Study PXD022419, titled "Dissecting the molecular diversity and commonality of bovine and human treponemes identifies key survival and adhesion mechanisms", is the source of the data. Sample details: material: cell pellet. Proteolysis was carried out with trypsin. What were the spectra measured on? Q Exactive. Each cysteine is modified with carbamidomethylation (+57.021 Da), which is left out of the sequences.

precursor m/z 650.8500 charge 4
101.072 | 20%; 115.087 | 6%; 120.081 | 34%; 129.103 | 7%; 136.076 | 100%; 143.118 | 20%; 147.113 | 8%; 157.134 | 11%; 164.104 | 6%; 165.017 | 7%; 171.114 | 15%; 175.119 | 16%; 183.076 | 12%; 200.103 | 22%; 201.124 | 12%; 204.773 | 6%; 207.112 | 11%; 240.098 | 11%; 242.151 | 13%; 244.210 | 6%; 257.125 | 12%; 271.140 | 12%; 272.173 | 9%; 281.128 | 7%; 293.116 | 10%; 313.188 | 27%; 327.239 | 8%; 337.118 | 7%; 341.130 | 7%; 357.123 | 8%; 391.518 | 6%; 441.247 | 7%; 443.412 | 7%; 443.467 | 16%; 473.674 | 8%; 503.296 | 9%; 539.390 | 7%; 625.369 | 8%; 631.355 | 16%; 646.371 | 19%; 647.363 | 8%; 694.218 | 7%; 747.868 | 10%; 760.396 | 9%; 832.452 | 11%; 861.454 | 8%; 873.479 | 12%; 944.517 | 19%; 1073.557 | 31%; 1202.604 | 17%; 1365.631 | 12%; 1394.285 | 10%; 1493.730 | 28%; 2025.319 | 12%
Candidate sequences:
- IGIAAQALGIAQGAYEEALEQAKER	0.90
Modified residues: none; Theoretical neutral mass: 2599.3606 Da; Precursor mass error: +4.0 ppm; Backbone bonds with an ion: 11 of 24; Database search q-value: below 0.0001; Protein: Cyclohex-1-ene-1-carbonyl-CoA dehydrogenase (FUT82_13575, A0A0B7GZ80); Position in protein: 244-268; Stretches of unproven order: I1-G2, I3-A7, L8-Q12, G13-Y15, A22-E24
Fragment ions: Imm-Q at 101.072, Imm-Y at 136.076, a2 at 143.118, b2 at 171.114, y1 at 175.119, int(AQ) at 200.103, int(GIA) at 242.151, int(AQG) at 257.125, int(AAQ) at 271.140, int(YE) at 293.116, int(QAL) at 313.188, y4 at 503.296, b7 at 625.369, y5 at 631.355, y6 at 760.396, y7 at 873.479, y8 at 944.517, y9 at 1073.557, y10 at 1202.604, y13 at 1493.730